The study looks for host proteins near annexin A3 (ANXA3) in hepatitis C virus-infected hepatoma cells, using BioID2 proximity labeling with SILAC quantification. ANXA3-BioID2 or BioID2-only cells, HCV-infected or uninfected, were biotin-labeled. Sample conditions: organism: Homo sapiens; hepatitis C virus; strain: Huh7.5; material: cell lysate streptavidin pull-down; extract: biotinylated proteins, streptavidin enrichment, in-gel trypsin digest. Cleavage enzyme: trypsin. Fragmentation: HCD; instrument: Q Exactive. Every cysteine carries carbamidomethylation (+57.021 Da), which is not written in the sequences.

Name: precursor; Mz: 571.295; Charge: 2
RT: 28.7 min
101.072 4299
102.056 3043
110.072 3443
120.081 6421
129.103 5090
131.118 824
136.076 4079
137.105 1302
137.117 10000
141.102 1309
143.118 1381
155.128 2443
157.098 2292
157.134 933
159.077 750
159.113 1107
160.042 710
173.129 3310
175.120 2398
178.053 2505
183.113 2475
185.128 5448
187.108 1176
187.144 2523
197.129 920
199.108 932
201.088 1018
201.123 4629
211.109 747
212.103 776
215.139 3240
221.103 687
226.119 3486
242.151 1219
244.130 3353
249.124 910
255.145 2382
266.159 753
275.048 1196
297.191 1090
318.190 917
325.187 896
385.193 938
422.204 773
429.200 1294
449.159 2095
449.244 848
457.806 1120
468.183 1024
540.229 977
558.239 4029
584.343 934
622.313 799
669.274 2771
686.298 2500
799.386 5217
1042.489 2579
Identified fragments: 155.13 y1 +K(+8), 429.20 y4 +GCG, 558.24 y5 +E, 686.30 y6 +Q, 799.39 y7 +L, 1042.49 y10 +GSV, 157.10 b2 +VG, 244.13 b3 +S, 584.34 b6 +VLQ, 137.12 y1-H2O, 540.23 y5-H2O, 669.27 y6-NH3, 226.12 b3-H2O, 325.19 b4-H2O, 129.10 a2, 101.07 immonium Q, 102.06 immonium E
Possible sequences:
1. VGSVLQEGCGK(+8) 0.99
Molecular formula: C40[13C]6H80N12[15N]2O17S; Calculated monoisotopic mass: 1140.5689 Da; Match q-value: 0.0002; Source protein: Succinate dehydrogenase [ubiquinone] flavoprotein subunit, mitochondrial (SDHA, P31040); Protein positions: 528-538; Precursor neutral mass: 1140.575 Da; Residues whose order the peaks leave open: G8-G10